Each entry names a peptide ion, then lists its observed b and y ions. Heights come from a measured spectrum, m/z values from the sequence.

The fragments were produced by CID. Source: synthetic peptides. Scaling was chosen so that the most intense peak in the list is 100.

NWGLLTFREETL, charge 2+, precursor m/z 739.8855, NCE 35
233.150, 10 y2
301.130, 27 b2
358.151, 37 b3
362.192, 2 y3
448.230, 1 y7(2+)
471.235, 32 b4
491.235, 6 y4
559.293, 6 b9(2+)
561.314, 1 y9(2+)
584.319, 26 b5
623.814, 24 b10(2+)
647.336, 34 y5
674.338, 100 b11(2+)
682.864, 19 y11(2+)
685.367, 20 b6
794.404, 54 y6
832.435, 8 b7
895.452, 96 y7
988.536, 28 b8
1008.536, 86 y8
1117.579, 16 b9
1121.620, 13 y9
1178.642, 73 y10
1246.621, 53 b10
1347.669, 2 b11
1364.721, 1 y11

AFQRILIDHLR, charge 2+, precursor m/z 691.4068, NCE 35
219.113, 1 b2
288.203, 1 y2
308.682, 1 b5(2+)
327.190, 1 y5(2+)
347.171, 1 b3
365.224, 1 b6(2+)
383.732, 1 y6(2+)
425.262, 69 y3
440.274, 1 y7(2+)
479.279, 1 b8(2+)
503.272, 3 b4
518.325, 1 y8(2+)
540.289, 4 y4
547.809, 7 b9(2+)
582.354, 2 y9(2+)
604.351, 3 b10(2+)
616.357, 2 b5
653.373, 3 y5
655.888, 1 y10(2+)
729.441, 2 b6
766.457, 4 y6
842.525, 3 b7
879.541, 6 y7
957.552, 100 b8
1035.642, 1 y8
1094.611, 3 b9
1163.701, 1 y9
1207.695, 6 b10

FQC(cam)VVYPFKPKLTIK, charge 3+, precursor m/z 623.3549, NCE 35
181.126, 1 y3(2+)
260.197, 1 y2
276.134, 8 b2
350.242, 1 y6(2+)
361.245, 1 y3
414.289, 1 y7(2+)
436.165, 3 b3
474.329, 1 y4
487.823, 1 y8(2+)
535.233, 1 b4
536.350, 6 y9(2+)
585.294, 1 b9(2+)
602.424, 2 y5
617.882, 1 y10(2+)
634.302, 1 b5
667.416, 11 y11(2+)
697.868, 1 b11(2+)
699.476, 3 y6
716.950, 16 y12(2+)
754.410, 1 b12(2+)
796.965, 100 y13(2+)
797.365, 100 b6
827.571, 1 y7
860.995, 3 y14(2+)
861.476, 3 b14(2+)
894.418, 1 b7
974.640, 1 y8
1041.486, 1 b8
1071.693, 2 y9
1169.581, 1 b9
1234.756, 1 y10
1333.824, 1 y11
1432.893, 1 y12

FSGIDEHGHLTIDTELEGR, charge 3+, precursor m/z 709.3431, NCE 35
232.140, 16 y2
235.108, 8 b2
292.129, 5 b3
302.158, 1 y5(2+)
352.682, 1 y6(2+)
361.183, 11 y3
405.213, 6 b4
410.196, 1 y7(2+)
422.185, 1 b8(2+)
466.738, 4 y8(2+)
474.267, 39 y4
490.715, 24 b9(2+)
517.262, 3 y9(2+)
520.240, 9 b5
547.257, 61 b10(2+)
573.804, 6 y10(2+)
597.781, 62 b11(2+)
603.310, 25 y5
649.283, 2 b6
654.323, 41 b12(2+)
704.357, 39 y6
739.373, 23 y13(2+)
762.360, 8 b14(2+)
786.342, 11 b7
803.895, 20 y14(2+)
819.384, 100 y7
826.881, 35 b15(2+)
843.363, 8 b8
883.423, 28 b16(2+)
917.950, 25 y16(2+)
932.468, 56 y8
947.945, 56 b17(2+)
980.422, 28 b9
1033.516, 50 y9
1093.506, 8 b10
1146.600, 14 y10
1194.554, 2 b11
1283.659, 1 y11
1340.680, 1 y12
1422.665, 1 b13
1652.755, 1 b15

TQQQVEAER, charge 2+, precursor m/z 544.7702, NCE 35
175.119, 26 y1
230.114, 31 b2
302.158, 6 y5(2+)
304.162, 15 y2
358.172, 7 b3
375.199, 14 y3
430.217, 32 y7(2+)
486.231, 24 b4
494.246, 31 y8(2+)
504.241, 65 y4
585.299, 20 b5
603.310, 35 y5
714.342, 8 b6
731.368, 45 y6
785.379, 13 b7
859.427, 100 y7
914.421, 22 b8

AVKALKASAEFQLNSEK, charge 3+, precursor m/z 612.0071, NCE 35
182.097, 1 y3(2+)
239.119, 1 y4(2+)
242.168, 2 b5(2+)
276.155, 5 y2
299.208, 2 b3
306.216, 1 b6(2+)
341.734, 6 b7(2+)
363.187, 11 y3
370.245, 9 b4
385.250, 2 b8(2+)
420.769, 2 b9(2+)
433.224, 9 y7(2+)
477.230, 22 y4
483.329, 17 b5
485.290, 5 b10(2+)
497.746, 3 y8(2+)
533.264, 7 y9(2+)
558.824, 8 b11(2+)
576.780, 6 y10(2+)
590.314, 41 y5
622.854, 7 b12(2+)
676.346, 14 y12(2+)
679.396, 7 b13(2+)
682.461, 5 b7
718.373, 34 y6
732.888, 16 y13(2+)
736.417, 5 b14(2+)
768.407, 84 y14(2+)
769.493, 11 b8
779.933, 4 b15(2+)
832.454, 100 y15(2+)
840.530, 4 b9
844.454, 9 b16(2+)
865.441, 43 y7
881.989, 1 y16(2+)
969.573, 8 b10
994.484, 15 y8
1065.521, 9 y9
1116.641, 2 b11
1152.553, 5 y10
1223.590, 6 y11
1244.700, 1 b12
1351.685, 1 y12
1357.784, 1 b13
1464.769, 1 y13
1535.806, 1 y14

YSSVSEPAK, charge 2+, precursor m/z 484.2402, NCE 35
147.113, 1 y1
218.150, 1 y2
251.103, 40 b2
315.203, 11 y3
338.135, 2 b3
359.193, 3 y7(2+)
437.203, 5 b4
444.245, 8 y4
524.235, 2 b5
531.277, 38 y5
630.346, 16 y6
653.278, 2 b6
717.378, 100 y7
750.330, 1 b7
804.410, 15 y8
821.368, 2 b8

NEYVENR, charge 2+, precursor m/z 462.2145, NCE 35
175.119, 1 y1
244.093, 32 b2
259.140, 1 y4(2+)
289.162, 5 y2
340.672, 1 y5(2+)
405.193, 3 y6(2+)
407.156, 28 b3
418.204, 29 y3
506.225, 13 b4
517.273, 36 y4
635.267, 4 b5
680.336, 100 y5
749.310, 1 b6
809.379, 1 y6

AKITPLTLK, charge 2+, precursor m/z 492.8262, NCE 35
147.113, 1 y1
200.139, 25 b2
256.166, 1 b5(2+)
260.197, 2 y2
286.194, 1 y5(2+)
313.223, 13 b3
361.245, 2 y3
363.231, 1 b7(2+)
393.260, 1 y7(2+)
414.271, 10 b4
419.773, 1 b8(2+)
457.308, 6 y8(2+)
474.329, 4 y4
511.324, 1 b5
571.381, 24 y5
624.408, 1 b6
672.429, 46 y6
725.456, 2 b7
785.513, 100 y7
838.540, 7 b8
913.608, 1 y8

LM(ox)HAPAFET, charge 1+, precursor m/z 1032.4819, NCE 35
396.177, 2 y3
398.186, 10 b3
467.214, 1 y4
469.223, 68 b4
564.266, 73 y5
566.276, 1 b5
635.304, 28 y6
637.313, 13 b6
772.362, 69 y7
784.381, 45 b7
913.424, 100 b8
919.398, 2 y8

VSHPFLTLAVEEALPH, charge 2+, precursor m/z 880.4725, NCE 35
253.130, 7 y2
324.167, 8 b3
366.214, 4 y3
421.219, 1 b4
433.224, 1 y8(2+)
437.251, 2 y4
448.255, 1 b8(2+)
540.290, 1 y10(2+)
566.293, 4 y5
568.288, 3 b5
662.351, 1 b12(2+)
681.372, 8 b6
695.336, 9 y6
697.869, 3 b13(2+)
718.893, 6 y13(2+)
754.411, 2 b14(2+)
782.420, 5 b7
787.422, 27 y14(2+)
794.404, 10 y7
802.938, 3 b15(2+)
830.938, 5 y15(2+)
865.441, 13 y8
895.504, 7 b8
966.541, 10 b9
978.525, 9 y9
1065.609, 15 b10
1079.573, 14 y10
1192.657, 5 y11
1194.652, 9 b11
1323.694, 8 b12
1339.726, 8 y12
1394.731, 26 b13
1436.778, 64 y13
1507.816, 100 b14
1604.868, 1 b15

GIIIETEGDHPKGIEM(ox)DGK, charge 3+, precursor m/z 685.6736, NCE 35
204.134, 3 y2
284.197, 10 b3
298.123, 1 y5(2+)
319.161, 1 y3
383.176, 1 y7(2+)
397.281, 6 b4
447.223, 1 y8(2+)
466.197, 1 y4
495.750, 9 y9(2+)
526.324, 3 b5
533.264, 1 b10(2+)
564.279, 6 y10(2+)
595.239, 1 y5
621.793, 2 y11(2+)
627.371, 3 b6
650.304, 20 y12(2+)
674.349, 2 b13(2+)
708.323, 1 y6
714.825, 8 y13(2+)
730.891, 1 b14(2+)
756.414, 7 b7
765.345, 53 y7
765.349, 53 y14(2+)
795.412, 1 b15(2+)
813.435, 2 b8
829.870, 85 y15(2+)
886.412, 100 y16(2+)
893.440, 1 y8
926.443, 29 b17(2+)
928.462, 4 b9
942.954, 41 y17(2+)
954.954, 2 b18(2+)
990.492, 2 y9
999.496, 1 y18(2+)
1065.521, 5 b10
1127.551, 3 y10
1242.578, 1 y11
1299.600, 1 y12
1589.817, 1 b15

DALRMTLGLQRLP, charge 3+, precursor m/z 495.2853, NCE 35
187.071, 4 b2
193.132, 1 y3(2+)
229.155, 6 y2
257.161, 3 y4(2+)
294.152, 2 b5(2+)
300.155, 1 b3
313.703, 5 y5(2+)
342.214, 12 y6(2+)
344.676, 3 b6(2+)
385.256, 12 y3
398.756, 9 y7(2+)
401.218, 11 b7(2+)
429.729, 24 b8(2+)
449.279, 11 y8(2+)
456.257, 19 b4
486.271, 87 b9(2+)
513.314, 36 y4
550.300, 8 b10(2+)
592.850, 7 y10(2+)
626.398, 10 y5
628.351, 24 b11(2+)
649.392, 18 y11(2+)
683.420, 17 y6
684.893, 100 b12(2+)
684.911, 100 y12(2+)
688.345, 4 b6
796.504, 3 y7
801.429, 9 b7
858.450, 10 b8
897.552, 1 y8
971.534, 1 b9
1099.593, 1 b10